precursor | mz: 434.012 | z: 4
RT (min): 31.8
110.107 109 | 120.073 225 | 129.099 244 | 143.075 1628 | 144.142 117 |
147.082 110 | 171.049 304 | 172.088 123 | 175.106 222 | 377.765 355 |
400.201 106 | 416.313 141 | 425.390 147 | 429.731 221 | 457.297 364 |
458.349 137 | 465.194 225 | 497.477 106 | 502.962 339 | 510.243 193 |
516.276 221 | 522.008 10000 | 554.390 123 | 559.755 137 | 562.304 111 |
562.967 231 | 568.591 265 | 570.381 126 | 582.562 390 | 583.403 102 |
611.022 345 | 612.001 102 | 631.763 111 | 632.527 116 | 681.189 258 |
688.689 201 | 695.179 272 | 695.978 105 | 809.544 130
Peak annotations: no ion series assigned
Proposed sequence: GLGLLRASRPAALGGPAR (confidence 60%)
Precursor neutral mass: 1732.019 Da

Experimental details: Sample conditions: run type: standard. For these spectra the fragmentation method was HCD. These are synthetic peptides, not a digest.